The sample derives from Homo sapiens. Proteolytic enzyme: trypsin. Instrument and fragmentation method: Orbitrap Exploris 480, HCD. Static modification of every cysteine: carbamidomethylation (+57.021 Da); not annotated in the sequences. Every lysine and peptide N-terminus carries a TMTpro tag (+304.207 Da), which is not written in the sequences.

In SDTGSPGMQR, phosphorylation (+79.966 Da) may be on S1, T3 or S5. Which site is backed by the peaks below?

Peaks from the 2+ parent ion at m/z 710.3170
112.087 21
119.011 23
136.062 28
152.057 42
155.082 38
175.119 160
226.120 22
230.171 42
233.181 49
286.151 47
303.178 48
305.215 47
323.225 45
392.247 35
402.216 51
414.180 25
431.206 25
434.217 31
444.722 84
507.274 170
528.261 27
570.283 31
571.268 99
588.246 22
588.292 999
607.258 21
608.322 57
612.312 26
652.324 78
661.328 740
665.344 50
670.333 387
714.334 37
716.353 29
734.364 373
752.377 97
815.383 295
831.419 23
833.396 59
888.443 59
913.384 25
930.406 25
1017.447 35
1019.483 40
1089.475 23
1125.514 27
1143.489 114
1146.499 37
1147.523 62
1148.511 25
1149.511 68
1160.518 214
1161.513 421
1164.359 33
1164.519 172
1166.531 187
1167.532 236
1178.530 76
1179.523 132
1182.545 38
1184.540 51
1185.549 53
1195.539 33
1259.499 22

Ion(s) b3 at 608.322 and b4 at 665.344: match for S5, no match for T3. When tested against b2 at 507.274, b3 at 608.322 and b4 at 665.344, the placement at S5 holds and the placement at S1 does not. Site assignment: S5 (SDTGS(+79.97)PGMQR).

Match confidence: 99%
Matched peaks:
ion	m/z
imm R-NH3	112.087
internal PG	155.082
y1	175.119
y2-NH3	286.151
y2	303.178
whole tag	305.215
b1	392.247
internal PGMQ	414.180
y3	434.217
b2	507.274
y5-NH3	571.268
y5	588.292
b3	608.322
p-H3PO4²⁺	661.328
b4	665.344
y7-H3PO4	714.334
b5-H3PO4	734.364
y8-H3PO4	815.383
b6-H3PO4	831.419
b7-H3PO4	888.443
y9-H3PO4	930.406
b8-H3PO4	1019.483